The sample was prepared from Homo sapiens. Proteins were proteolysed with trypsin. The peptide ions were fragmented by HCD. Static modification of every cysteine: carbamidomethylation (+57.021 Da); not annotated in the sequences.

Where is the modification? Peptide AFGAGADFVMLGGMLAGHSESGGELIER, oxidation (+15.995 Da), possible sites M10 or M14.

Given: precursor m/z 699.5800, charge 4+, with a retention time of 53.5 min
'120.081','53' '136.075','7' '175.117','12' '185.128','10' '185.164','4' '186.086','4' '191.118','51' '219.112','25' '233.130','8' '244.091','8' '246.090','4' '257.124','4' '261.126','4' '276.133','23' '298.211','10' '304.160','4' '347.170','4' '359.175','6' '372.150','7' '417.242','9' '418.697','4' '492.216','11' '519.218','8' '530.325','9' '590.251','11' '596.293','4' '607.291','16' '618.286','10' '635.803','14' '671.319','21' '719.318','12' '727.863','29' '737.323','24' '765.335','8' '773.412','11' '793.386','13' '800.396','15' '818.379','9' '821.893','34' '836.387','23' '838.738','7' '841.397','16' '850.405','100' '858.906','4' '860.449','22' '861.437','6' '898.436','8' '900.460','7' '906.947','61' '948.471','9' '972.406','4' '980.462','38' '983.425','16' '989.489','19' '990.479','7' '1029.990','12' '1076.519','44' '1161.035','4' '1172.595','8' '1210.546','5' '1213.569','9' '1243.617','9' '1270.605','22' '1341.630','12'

The modified residue is M10: AFGAGADFVM(ox)LGGMLAGHSESGGELIER. Judged by y_16++ at 821.893, y_17++ at 850.405 and y_18++ at 906.947, the fit is to M10 and not to M14.

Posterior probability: 0.99
Peak annotations:
175.117,y_1+
304.160,y_2+
417.242,y_3+
530.325,y_4+
773.412,y_7+
860.449,y_8+
989.489,y_9+
1076.519,y_10+
1213.569,y_11+
607.291,y_11++
1270.605,y_12+
635.803,y_12++
1341.630,y_13+
671.319,y_13++
727.863,y_14++
793.386,y_15++
821.893,y_16++
850.405,y_17++
906.947,y_18++
980.462,y_19++
1029.990,y_20++
1161.035,y_22++
219.112,b_2+
276.133,b_3+
347.170,b_4+
590.251,b_7+
737.323,b_8+
836.387,b_9+
983.425,b_10+
1210.546,b_13+
841.397,y_17-H2O++
898.436,y_18-NH3++
719.318,b_8-H2O+
818.379,b_9-H2O+
191.118,a_2+
185.128,LA internal
186.086,GAG internal
233.130,M(ox)L-CO internal
244.091,GAD internal
246.090,GGM internal
257.124,GAGA internal
261.126,M(ox)L internal
359.175,LGGM internal
120.081,Imm-F